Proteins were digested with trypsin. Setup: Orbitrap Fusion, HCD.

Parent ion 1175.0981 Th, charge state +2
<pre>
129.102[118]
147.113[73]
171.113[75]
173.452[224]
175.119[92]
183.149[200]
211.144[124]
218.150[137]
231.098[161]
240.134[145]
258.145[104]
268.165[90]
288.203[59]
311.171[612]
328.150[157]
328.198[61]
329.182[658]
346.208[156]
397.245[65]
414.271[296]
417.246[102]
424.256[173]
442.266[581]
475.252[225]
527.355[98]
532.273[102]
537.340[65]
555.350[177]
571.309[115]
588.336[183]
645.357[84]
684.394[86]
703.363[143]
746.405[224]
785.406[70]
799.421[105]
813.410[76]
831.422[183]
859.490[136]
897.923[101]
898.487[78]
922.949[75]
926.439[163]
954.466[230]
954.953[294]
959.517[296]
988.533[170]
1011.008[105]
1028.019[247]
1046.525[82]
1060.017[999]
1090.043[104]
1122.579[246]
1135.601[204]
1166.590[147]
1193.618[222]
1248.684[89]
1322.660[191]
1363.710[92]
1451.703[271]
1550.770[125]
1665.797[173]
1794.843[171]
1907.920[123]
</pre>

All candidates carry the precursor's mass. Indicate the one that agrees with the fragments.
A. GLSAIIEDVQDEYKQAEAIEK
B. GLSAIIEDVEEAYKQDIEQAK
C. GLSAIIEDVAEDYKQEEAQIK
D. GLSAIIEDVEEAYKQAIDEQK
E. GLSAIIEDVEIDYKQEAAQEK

Candidate B. Matched b and y ions per candidate: 19 for A, 29 for B, 20 for C, 25 for D and 21 for E.

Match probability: 0.99
Matched peaks: y1-H2O = 129.102, y1 = 147.113, b2 = 171.113, y2 = 218.150, b3-H2O = 240.134, b3 = 258.145, b4-H2O = 311.171, y3-H2O = 328.198, b4 = 329.182, y3 = 346.208, a5 = 414.271, b5-H2O = 424.256, b5 = 442.266, y4 = 475.252, a6 = 527.355, b6-H2O = 537.340, b6 = 555.350, y5-NH3 = 571.309, y5 = 588.336, b7 = 684.394, y6 = 703.363, b8 = 799.421, y7-H2O = 813.410, y7 = 831.422, y15^2 = 897.923, b9 = 898.487, y16^2 = 954.466, y8 = 959.517, y17^2 = 1011.008, y18^2 = 1046.525, y19^2 = 1090.043, y9 = 1122.579, prec-NH3^2 = 1166.590, y10 = 1193.618, y11 = 1322.660, y12 = 1451.703, y13 = 1550.770, y14 = 1665.797, y15 = 1794.843, y16 = 1907.920
Apparently also in the isolation window: TEPIGPM[Oxidation]DEDLFELTLDEIR [z=2] - y1 = 175.119, b2 = 231.098, y2 = 288.203, b3 = 328.150, y3 = 417.246, y4 = 532.273, y5 = 645.357, y6 = 746.405, y7 = 859.490, y8 = 988.533, y9 = 1135.601, y10 = 1248.684, y11 = 1363.710